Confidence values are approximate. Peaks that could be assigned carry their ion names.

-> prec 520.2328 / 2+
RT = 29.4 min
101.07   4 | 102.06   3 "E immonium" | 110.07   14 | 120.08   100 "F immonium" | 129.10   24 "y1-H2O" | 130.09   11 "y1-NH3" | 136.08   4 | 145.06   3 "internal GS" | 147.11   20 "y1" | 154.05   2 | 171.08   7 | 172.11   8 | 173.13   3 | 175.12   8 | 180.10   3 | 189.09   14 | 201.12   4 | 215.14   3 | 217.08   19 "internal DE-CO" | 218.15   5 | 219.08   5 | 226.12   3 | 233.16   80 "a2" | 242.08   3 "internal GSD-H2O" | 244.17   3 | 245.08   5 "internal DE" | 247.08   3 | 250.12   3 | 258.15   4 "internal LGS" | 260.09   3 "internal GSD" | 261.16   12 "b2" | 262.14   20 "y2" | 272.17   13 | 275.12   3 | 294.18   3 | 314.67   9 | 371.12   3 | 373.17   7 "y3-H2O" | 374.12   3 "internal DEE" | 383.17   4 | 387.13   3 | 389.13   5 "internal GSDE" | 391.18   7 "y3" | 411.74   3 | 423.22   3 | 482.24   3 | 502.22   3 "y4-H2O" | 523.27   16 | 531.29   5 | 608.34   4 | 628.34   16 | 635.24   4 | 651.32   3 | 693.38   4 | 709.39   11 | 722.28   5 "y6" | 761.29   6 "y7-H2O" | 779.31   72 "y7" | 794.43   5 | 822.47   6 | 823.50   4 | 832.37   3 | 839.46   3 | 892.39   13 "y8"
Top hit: FLGSDEEDK
Confidence: confident
Mods: none; Molecular formula: C44H66N10O19; Precursor mass error: +0.5 ppm; Neutral mass: 1038.451 Da; Order not fixed by the main ion series: S4-E6

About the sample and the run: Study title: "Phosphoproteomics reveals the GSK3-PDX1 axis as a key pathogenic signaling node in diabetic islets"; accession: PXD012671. Organisms in this study: Homo sapiens and Mus musculus. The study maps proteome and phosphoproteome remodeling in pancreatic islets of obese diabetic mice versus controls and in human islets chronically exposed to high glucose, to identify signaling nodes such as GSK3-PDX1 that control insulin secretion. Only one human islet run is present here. The sample: material: pancreatic islets. Proteolysis: trypsin. Spectra were acquired by HCD fragmentation; the instrument was Q Exactive.